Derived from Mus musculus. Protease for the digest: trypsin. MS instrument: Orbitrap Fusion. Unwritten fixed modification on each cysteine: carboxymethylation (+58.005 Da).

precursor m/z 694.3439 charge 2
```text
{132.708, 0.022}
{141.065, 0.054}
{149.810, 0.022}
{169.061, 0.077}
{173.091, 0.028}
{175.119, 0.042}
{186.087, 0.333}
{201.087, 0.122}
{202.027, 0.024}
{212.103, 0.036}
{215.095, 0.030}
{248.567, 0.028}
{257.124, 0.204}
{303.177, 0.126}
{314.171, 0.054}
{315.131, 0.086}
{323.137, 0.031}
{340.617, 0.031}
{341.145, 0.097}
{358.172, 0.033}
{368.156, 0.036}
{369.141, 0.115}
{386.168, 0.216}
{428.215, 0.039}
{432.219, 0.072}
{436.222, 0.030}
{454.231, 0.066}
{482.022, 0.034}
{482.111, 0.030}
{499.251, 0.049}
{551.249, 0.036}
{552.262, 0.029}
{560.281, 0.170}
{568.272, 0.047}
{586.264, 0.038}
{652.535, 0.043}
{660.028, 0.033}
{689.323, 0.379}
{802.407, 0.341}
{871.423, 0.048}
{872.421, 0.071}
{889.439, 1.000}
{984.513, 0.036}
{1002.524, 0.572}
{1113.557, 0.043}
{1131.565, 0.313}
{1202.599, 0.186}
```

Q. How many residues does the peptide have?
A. Residues: 12.

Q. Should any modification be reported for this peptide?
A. No modification to report.

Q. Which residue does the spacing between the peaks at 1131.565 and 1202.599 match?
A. Here the gap is 71.034, a match for alanine (A) with its residue mass of 71.037.

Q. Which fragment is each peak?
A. b2-NH3+ at 169.06; internal AE-CO at 173.09; y1+ at 175.12; b2+ at 186.09; internal AE at 201.09; b3+ at 257.12; y2+ at 303.18; internal AEL at 314.17; internal NAE at 315.13; a4+ at 358.17; b4-H2O+ at 368.16; b4-NH3+ at 369.14; b4+ at 386.17; internal NAEL at 428.22; y3+ at 432.22; y7-H2O++ at 436.22; b5+ at 499.25; y4+ at 560.28; b6-H2O+ at 568.27; y5+ at 689.32; y6+ at 802.41; y7-H2O+ at 871.42; y7-NH3+ at 872.42; y7+ at 889.44; y8-H2O+ at 984.51; y8+ at 1002.52; y9-H2O+ at 1113.56; y9+ at 1131.57; y10+ at 1202.60

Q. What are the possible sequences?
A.
#1 ANAELSLEQEQR (99%)

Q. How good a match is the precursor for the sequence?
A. The mass error is -0.5 ppm, as the calculated m/z is 694.3442.